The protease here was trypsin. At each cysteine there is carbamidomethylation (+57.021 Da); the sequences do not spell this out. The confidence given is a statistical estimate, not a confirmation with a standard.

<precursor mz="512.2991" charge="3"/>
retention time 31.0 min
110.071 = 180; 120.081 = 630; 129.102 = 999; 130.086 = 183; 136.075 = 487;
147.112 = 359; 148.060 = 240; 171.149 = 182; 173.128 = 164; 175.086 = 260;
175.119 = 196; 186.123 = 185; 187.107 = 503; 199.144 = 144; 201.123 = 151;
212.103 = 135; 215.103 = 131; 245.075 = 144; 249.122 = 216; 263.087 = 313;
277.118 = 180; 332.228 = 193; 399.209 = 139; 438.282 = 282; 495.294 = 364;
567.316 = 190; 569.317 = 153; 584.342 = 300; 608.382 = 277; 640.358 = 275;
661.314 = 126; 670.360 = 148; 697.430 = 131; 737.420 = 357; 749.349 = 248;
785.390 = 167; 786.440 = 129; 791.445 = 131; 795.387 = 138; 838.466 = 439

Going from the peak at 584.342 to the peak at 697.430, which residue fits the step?
Between the peaks lies a gap of 113.088, matching leucine or isoleucine (L/I), for which the residue mass is 113.084.

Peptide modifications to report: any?
The answer is no.

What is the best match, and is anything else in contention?
KVVEQLTELYGKK
Match confidence: 99%
Next best: none found

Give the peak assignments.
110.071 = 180 n/a; 120.081 = 630 n/a; 129.102 = 999 y1-H2O; 130.086 = 183 y1-NH3; 136.075 = 487 imm(Y);
147.112 = 359 y1; 148.060 = 240 n/a; 171.149 = 182 n/a; 173.128 = 164 n/a; 175.086 = 260 n/a;
175.119 = 196 n/a; 186.123 = 185 n/a; 187.107 = 503 n/a; 199.144 = 144 n/a; 201.123 = 151 n/a;
212.103 = 135 n/a; 215.103 = 131 n/a; 245.075 = 144 n/a; 249.122 = 216 n/a; 263.087 = 313 n/a;
277.118 = 180 n/a; 332.228 = 193 y3; 399.209 = 139 n/a; 438.282 = 282 n/a; 495.294 = 364 y4;
567.316 = 190 b5-NH3; 569.317 = 153 n/a; 584.342 = 300 b5; 608.382 = 277 y5; 640.358 = 275 n/a;
661.314 = 126 n/a; 670.360 = 148 n/a; 697.430 = 131 b6; 737.420 = 357 y6; 749.349 = 248 n/a;
785.390 = 167 n/a; 786.440 = 129 n/a; 791.445 = 131 n/a; 795.387 = 138 n/a; 838.466 = 439 y7

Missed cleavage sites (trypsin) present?
Yes; the enzyme missed 2, after K1 and K12.